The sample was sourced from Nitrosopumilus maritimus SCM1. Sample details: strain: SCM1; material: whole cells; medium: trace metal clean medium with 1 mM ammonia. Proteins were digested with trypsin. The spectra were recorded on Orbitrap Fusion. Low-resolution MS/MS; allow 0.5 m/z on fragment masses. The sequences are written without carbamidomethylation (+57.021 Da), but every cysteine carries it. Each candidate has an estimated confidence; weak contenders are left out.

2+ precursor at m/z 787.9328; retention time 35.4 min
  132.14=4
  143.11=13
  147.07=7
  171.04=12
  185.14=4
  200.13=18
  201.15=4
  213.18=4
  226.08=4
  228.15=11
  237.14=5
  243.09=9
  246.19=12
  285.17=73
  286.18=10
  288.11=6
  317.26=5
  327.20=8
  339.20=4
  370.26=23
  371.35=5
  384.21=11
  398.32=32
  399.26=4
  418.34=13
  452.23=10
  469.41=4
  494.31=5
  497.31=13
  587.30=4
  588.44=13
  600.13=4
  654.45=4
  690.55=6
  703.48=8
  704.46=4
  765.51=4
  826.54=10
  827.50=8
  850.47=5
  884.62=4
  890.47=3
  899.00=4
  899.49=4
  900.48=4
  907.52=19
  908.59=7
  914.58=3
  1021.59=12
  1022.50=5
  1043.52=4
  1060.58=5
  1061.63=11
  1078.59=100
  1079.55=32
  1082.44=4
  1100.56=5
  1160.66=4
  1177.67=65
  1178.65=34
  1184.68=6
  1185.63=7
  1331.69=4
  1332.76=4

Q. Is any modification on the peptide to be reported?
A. Negative.

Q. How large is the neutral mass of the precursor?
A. The neutral mass is 1573.851 Da, from (m/z − 1.00728) × 2.

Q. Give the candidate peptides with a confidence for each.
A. GINIVGNGFDGITAVK (almost certain, 99%)

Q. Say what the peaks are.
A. y11 = 1078.59 | b3 = 285.17 | y12 = 1177.67 | y12 13C = 1178.65 | y11 13C = 1079.55 | b4 = 398.32 | a4 = 370.26 | y9 = 907.52 | y4 = 418.34 | b5 = 497.31 | a2 = 143.11 | y6 = 588.44 | y2 = 246.19 | b2 = 171.04 | y10 = 1021.59 | y2-18 = 228.15 | y11-17 = 1061.63 | y7 = 703.48 | y9 13C = 908.59 | y1 = 147.07 | y3 = 317.26 | y10 13C = 1022.50 | y11-18 = 1060.58 | y8 = 850.47 | b4 13C = 399.26 | y7 13C = 704.46 | y12-17 = 1160.66 | a5 = 469.41 | y9-17 = 890.47

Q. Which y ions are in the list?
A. y1, y2, y3, y4, y6, y7, y8, y9, y10, y11 and y12.